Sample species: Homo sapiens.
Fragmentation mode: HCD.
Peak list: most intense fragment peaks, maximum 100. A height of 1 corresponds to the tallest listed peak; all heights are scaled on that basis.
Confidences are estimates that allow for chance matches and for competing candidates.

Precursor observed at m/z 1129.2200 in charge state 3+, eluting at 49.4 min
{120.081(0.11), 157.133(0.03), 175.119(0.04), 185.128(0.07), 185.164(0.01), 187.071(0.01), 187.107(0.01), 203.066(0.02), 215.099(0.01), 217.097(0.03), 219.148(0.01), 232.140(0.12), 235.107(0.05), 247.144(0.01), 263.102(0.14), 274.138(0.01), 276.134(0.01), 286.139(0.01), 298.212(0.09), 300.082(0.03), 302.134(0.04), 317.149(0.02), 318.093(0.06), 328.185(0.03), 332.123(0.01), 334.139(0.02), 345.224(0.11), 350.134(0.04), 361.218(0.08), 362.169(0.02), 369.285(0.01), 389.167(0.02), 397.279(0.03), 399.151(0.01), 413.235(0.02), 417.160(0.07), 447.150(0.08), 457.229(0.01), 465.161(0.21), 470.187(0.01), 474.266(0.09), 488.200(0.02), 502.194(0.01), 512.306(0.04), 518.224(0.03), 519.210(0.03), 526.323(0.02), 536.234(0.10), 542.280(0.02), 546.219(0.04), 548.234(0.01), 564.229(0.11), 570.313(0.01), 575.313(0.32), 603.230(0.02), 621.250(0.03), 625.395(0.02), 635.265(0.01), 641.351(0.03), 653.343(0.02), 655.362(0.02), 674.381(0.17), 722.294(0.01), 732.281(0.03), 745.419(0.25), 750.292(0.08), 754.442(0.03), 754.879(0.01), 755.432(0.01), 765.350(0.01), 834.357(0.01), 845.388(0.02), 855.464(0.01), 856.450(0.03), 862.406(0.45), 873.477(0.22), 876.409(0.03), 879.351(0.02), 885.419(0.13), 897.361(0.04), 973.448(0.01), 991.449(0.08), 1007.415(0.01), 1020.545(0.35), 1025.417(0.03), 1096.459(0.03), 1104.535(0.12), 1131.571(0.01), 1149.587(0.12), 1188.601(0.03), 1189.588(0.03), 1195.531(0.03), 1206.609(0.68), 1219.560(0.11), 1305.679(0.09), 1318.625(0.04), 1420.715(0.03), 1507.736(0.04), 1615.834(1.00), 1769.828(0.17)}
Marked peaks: 175.119 = y1, 361.218 = y3, 765.350 = y7, 862.406 = y8, 991.449 = y9, 1104.535 = y10, 1219.560 = y11, 1318.625 = y12, 1615.834 = y15, 215.099 = b2, 845.388 = y8-NH3, 973.448 = y9-H2O, 187.107 = a2, 298.212 = int. AIL, 302.134 = int. EAT, 328.185 = int. LVD, 397.279 = int. AILV, 457.229 = int. VDLE, 502.194 = int. PGTMD
Peptide: N(deam)VYYNEATGNKYVPRAILVDLEPGTMDSVR (toss-up, 55%) / NVYYN(deam)EATGNKYVPRAILVDLEPGTMDSVR (long shot, 15%) / NVYYNEATGN(deam)KYVPRAILVDLEPGTMDSVR (long shot, 10%) / NVYYNEATGNKYVPRAILVDLEPGTMDSVR as its M+1 isotope (long shot, 5%)
Source protein: Tubulin beta-2B chain (TUBB2B, Q9BVA1); Protein positions: 48-77; Organism: Homo sapiens; Observed mass: 3384.638 Da